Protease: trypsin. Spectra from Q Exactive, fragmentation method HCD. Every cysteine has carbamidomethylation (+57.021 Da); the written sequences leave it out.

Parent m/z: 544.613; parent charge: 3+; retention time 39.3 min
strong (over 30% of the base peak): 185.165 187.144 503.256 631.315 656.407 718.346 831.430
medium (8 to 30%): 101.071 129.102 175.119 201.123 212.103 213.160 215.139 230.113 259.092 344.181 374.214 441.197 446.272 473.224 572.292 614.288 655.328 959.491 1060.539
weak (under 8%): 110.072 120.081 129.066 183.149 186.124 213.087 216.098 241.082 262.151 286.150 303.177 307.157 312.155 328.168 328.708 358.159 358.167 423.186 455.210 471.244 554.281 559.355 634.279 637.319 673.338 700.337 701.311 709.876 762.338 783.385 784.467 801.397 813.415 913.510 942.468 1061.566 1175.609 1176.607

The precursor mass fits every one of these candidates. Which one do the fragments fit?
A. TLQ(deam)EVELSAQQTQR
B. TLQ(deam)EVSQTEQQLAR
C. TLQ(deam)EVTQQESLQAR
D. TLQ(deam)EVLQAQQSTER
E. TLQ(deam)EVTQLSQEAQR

Answer: E
For the b and y ions, the match counts are 7 for A, 6 for B, 11 for C, 6 for D and 15 for E.

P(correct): 0.99
Assignments: y6 at 718.35 | a2 at 187.14 | y5 at 631.32 | y7 at 831.43 | y4 at 503.26 | y3 at 374.21 | imm(Q) at 101.07 | y1 at 175.12 | b2 at 215.14 | b4 at 473.22 | y5-NH3 at 614.29 | b5 at 572.29 | internal Q(deam)E at 259.09 | internal TQ at 230.11 | b6-H2O at 655.33 | y9 at 1060.54 | b3 at 344.18 | internal VT at 201.12 | y8 at 959.49 | internal TQ-H2O at 212.10 | y2 at 303.18 | b7-H2O at 783.39 | y6-H2O at 700.34 | internal SQ at 216.10 | internal Q(deam)EV at 358.16 | b7 at 801.40 | b6 at 673.34 | b5-H2O at 554.28 | y5-H2O 2+ at 307.16 | y7-H2O at 813.42 | internal Q(deam)E-H2O at 241.08 | y8-H2O 2+ at 471.24 | y8-NH3 at 942.47 | b4-H2O at 455.21 | y2-NH3 at 286.15